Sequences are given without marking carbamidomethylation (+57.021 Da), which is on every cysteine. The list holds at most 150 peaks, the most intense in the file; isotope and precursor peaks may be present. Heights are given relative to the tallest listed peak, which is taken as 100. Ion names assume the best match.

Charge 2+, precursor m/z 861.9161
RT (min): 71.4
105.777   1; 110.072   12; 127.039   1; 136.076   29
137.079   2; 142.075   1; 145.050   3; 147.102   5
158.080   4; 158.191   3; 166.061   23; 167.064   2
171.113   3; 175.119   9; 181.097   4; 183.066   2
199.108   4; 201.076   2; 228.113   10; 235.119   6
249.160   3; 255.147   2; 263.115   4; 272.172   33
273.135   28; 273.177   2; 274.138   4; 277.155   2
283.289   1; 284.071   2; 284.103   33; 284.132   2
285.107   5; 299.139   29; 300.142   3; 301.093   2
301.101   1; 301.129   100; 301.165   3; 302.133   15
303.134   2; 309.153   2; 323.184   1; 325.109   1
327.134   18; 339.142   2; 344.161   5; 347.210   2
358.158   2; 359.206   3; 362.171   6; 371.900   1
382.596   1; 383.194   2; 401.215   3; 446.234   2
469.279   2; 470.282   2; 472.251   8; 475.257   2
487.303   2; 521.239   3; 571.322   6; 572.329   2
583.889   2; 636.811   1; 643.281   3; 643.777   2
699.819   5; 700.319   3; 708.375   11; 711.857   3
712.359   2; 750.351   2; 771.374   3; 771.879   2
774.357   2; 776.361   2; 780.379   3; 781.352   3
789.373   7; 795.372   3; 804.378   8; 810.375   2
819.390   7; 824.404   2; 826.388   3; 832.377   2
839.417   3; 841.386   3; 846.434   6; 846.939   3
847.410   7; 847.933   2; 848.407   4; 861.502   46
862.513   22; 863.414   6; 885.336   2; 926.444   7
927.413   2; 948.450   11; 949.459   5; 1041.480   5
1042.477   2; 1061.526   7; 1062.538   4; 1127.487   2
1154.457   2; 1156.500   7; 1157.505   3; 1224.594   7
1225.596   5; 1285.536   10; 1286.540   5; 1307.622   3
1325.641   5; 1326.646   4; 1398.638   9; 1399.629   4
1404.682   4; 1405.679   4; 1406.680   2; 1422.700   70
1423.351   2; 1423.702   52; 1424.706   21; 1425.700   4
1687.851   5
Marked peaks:
y1+ +R	175.119
y3+ +PS	359.206
y4+ +S	446.234
y8+	847.410
y9+ +T	948.450
y10+ +L	1061.526
y11+ +Y	1224.594
y12+ +T	1325.641
y13+ +P	1422.700
y13++	711.857
y14++ +H	780.379
b2+ +YH	301.129
y12-H2O+	1307.622
y13-H2O+	1404.682
y14-H2O++	771.374
a2+	273.135
internal PT-CO	171.113
internal PT-H2O	181.097
internal PT	199.108
internal HP	235.119
internal YL-CO	249.160
internal YL	277.155
internal PTY-H2O	344.161
internal PTY	362.171
internal PTYL	475.257
imm. H	110.072
imm. Y	136.076
imm. Y iso1	137.079
a2+ iso1	274.138
b2+ iso1	302.133
b2+ iso2	303.134
y13++ iso1	712.359
y14-H2O++ iso1	771.879
y8+ iso1	848.407
y9+ iso1	949.459
y10+ iso1	1062.538
y11+ iso1	1225.596
y12+ iso1	1326.646
y13-H2O+ iso1	1405.679
y13-H2O+ iso2	1406.680
y13+ iso1	1423.702
y13+ iso2	1424.706
y13+ iso3	1425.700
Peptide call: YHPTYLTGGTWSPSR (prob. 0.95)
Error: +0.9 ppm

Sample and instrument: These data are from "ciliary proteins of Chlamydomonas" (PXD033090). The sample originates from Chlamydomonas reinhardtii. The sample: strain: 21gr (CC-1690, mt+); genotype: wild type; material: cilia. Cleaved with trypsin. Precursors were fragmented using HCD; instrument: Q Exactive HF.